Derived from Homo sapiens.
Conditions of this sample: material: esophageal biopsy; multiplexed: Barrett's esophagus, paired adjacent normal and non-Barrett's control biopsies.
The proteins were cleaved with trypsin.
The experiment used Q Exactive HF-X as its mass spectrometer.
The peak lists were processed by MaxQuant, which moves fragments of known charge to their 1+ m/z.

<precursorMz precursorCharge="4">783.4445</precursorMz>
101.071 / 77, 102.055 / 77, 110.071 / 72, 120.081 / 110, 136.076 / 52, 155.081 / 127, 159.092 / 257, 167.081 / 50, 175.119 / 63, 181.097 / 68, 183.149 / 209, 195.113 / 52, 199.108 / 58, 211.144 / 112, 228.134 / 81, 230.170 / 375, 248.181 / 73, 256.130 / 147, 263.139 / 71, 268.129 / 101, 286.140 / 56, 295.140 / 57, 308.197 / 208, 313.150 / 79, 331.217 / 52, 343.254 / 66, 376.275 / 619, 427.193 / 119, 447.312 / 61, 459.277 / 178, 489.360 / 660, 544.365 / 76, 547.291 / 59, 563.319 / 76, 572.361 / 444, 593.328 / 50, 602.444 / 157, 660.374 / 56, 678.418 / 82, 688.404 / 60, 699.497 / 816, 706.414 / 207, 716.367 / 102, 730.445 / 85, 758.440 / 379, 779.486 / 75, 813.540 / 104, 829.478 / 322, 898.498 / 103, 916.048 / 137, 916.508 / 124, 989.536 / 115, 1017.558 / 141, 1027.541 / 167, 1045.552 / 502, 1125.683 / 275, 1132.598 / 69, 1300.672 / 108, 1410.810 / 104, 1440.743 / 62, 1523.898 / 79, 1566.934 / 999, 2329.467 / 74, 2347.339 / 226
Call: (+229.16)-TQLWASEPGTPPLPTSLPSQNPILK(+229.16)
Reliability: firm
Elemental formula: C138[13C]8H234N32[15N]2O41
Explained intensity: 72%
Cleavages seen: 15 of 24
Neutral mass: 3129.749 Da
Residues the ladder does not order: P8-T10, P11-L13, P14-L17, P18-Q20
Peak annotations:
- 699.50: y4
- 489.36: y2
- 376.28: y1
- 1045.55: b7
- 572.36: b3
- 758.44: b4
- 230.17: intact tag
- 829.48: b5
- 1125.68: y8
- 159.09: imm W
- 183.15: int. PL-CO
- 308.20: int. PPL
- 459.28: b2
- 1027.54: b7-H2O
- 602.44: y3
- 256.13: int. PGT
- 1017.56: a7
- 916.05: y15++
- 155.08: int. PG
- 916.51: b6
- 427.19: int. PSQN
- 211.14: int. PL
- 1300.67: b10
- 813.54: y5
- 898.50: b6-H2O
- 268.13: int. PTS-H2O
- 730.45: a4
- 313.15: int. PSQ
- 1523.90: y12
- 101.07: imm Q
- 102.06: imm E
- 563.32: int. PGTPPL
- 544.37: a3
- 181.10: int. TP-H2O
- 199.11: int. TP
- 295.14: int. PSQ-H2O
- 286.14: int. PTS
- 195.11: int. PP
- 331.22: b1
- 593.33: int. PPLPTS